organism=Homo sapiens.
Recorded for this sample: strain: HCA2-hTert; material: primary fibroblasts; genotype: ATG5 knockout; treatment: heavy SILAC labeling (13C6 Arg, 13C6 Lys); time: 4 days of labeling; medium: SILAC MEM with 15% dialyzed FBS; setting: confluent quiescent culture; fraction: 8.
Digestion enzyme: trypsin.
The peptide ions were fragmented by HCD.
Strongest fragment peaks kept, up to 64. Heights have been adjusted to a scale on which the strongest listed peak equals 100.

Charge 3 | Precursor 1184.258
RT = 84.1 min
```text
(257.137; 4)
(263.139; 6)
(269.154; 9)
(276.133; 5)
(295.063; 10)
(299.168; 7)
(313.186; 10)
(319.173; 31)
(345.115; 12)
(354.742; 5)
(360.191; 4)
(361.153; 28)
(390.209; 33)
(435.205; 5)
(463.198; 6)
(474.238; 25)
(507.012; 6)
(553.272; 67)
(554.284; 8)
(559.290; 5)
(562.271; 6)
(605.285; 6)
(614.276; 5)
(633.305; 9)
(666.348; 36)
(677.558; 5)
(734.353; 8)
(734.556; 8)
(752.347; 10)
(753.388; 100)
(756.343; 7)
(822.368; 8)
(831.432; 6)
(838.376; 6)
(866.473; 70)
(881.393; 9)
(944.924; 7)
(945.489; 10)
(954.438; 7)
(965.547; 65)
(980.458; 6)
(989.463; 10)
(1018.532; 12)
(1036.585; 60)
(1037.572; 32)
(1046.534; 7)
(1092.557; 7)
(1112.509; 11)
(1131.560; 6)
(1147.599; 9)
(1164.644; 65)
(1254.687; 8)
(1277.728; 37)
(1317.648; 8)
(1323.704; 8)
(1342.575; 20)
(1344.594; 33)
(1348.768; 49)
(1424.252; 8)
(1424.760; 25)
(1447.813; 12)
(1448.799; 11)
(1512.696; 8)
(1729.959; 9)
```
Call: [Acetyl]-EKMTQIMFETFNVPAMYVAIQAVLSLYASGR
Confidence: 0.85
Not ruled out: something unlisted (prob. 0.15)
Modifications: acetylation on the N-terminus; Chemical formula: C161H252N38O46S3; Calculated mass: 3549.7710 Da; Bond coverage: 12 of 30; Order taken from the database: E1-Y17, S29-R31
Ion assignments: 263.139 = YV internal; 313.186 = AIQ internal; 319.173 = y3; 361.153 = MTQ internal; 390.209 = y4; 463.198 = PAMY internal; 474.238 = MTQI internal; 553.272 = y5; 562.271 = PAMYV internal; 633.305 = PAMYVA internal; 666.348 = y6; 753.388 = y7; 866.473 = y8; 965.547 = y9; 1036.585 = y10; 1147.599 = y11-NH3; 1164.644 = y11; 1277.728 = y12; 1348.768 = y13; 1447.813 = y14